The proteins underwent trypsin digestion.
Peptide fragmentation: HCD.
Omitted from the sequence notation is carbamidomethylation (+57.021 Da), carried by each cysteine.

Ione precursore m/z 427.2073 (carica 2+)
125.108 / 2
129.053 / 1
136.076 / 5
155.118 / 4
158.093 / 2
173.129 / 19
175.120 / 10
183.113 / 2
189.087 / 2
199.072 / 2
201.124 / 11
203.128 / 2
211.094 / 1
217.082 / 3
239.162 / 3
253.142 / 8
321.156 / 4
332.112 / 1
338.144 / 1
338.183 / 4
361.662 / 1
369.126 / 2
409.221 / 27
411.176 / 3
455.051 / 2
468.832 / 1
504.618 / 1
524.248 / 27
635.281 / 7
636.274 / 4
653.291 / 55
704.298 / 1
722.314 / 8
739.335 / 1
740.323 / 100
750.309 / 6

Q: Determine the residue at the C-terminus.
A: That is arginine (R).

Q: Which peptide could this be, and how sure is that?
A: LSQ[+0.9840]DAYR
Certainty: 99%
Next best: none close

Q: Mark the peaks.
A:
- immonium Y, 136.076
- y1-NH3, 158.093
- a2, 173.129
- y1, 175.120
- b2-H2O, 183.113
- int(SQ[+0.9840]-CO), 189.087
- int(SQ[+0.9840]-H2O), 199.072
- b2, 201.124
- int(SQ[+0.9840]), 217.082
- y2-NH3, 321.156
- int(SQ[+0.9840]D), 332.112
- y2, 338.183
- y6-H2O 2+, 361.662
- y3, 409.221
- y4, 524.248
- y5-H2O, 635.281
- y5, 653.291
- y6-H2O, 722.314
- y6, 740.323

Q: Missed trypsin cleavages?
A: No.

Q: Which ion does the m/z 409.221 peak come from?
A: At m/z 409.221: y3, corresponding to the last 3 residues (AYR), charge 1+.

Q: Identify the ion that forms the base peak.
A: The peak at m/z 740.323 is the ion y6, which here means the last 6 residues (SQDAYR), charge 1+.